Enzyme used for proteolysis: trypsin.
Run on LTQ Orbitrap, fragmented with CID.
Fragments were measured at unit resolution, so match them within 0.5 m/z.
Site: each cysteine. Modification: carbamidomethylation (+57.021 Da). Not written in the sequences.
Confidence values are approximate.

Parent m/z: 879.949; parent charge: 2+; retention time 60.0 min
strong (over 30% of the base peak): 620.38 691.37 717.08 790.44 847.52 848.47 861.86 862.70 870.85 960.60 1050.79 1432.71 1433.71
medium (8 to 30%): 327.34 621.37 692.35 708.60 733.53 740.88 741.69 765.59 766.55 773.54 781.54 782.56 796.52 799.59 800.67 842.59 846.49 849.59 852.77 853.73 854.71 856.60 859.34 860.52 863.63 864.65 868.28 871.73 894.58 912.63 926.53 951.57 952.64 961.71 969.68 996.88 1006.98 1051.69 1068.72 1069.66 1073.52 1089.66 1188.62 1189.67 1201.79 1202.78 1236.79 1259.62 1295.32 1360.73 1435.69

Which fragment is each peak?
620.38 → y5
691.37 → y6
790.44 → y7
847.52 → y8
960.60 → y9
1073.52 → y10
1188.62 → y11
1259.62 → y12
1360.73 → y13
799.59 → b8
912.63 → b9
969.68 → b10
1068.72 → b11
781.54 → b8-H2O
894.58 → b9-H2O
951.57 → b10-H2O
1236.79 → b13-NH3
870.85 → prec-H2O++
621.37 → y5 M+1
692.35 → y6 M+1
782.56 → b8-H2O M+1
800.67 → b8 M+1
848.47 → y8 M+1
961.71 → y9 M+1
1069.66 → b11 M+1
1189.67 → y11 M+1

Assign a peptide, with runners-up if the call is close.
EGIVTADIIGVANEDSR (99%)

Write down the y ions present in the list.
y5, y6, y7, y8, y9, y10, y11, y12 and y13.

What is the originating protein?
Teneurin-1 (Tenm1, Q9WTS4), residues 2538 to 2554.

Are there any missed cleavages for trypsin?
No, none.

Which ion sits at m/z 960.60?
Assignment for m/z 960.60: y9, i.e. the last 9 residues (IGVANEDSR), charge 1+.